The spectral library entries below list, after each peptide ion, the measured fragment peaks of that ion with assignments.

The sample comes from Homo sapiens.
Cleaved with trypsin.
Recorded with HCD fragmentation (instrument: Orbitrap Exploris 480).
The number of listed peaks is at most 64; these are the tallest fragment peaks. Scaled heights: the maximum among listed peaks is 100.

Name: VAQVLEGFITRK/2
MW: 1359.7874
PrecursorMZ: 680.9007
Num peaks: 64
120.081 24 imm(F)
123.056 11
129.066 9
129.103 48 y1-H2O
130.065 96
130.086 8 y1-NH3
132.081 13
136.076 37
143.118 16 a2
147.113 13 y1
159.077 7
159.092 100
170.060 46
171.113 16 b2
171.149 12
175.119 32
183.149 7
187.145 11
199.108 10
200.103 11
200.138 7
201.123 7
202.083 7
211.144 8
216.098 13
226.156 8
227.103 8
228.135 7
242.129 8
258.161 9
262.154 6
270.123 7
299.172 37 b3
322.140 10
338.182 11
402.198 7
515.284 11
557.302 7
565.311 8
568.279 14
587.342 7 y10-NH3^2
653.373 6
656.306 7
673.342 7
686.337 7
721.444 23 y6
769.353 21
796.417 8
812.866 9
849.428 9
850.475 30 y7
915.406 14
925.448 12
933.429 6
944.454 6
963.565 46 y8
986.450 12
1054.506 13
1062.646 19 y9
1075.504 9
1147.545 7
1182.558 10
1238.575 8
1311.607 7
Confidence: 99%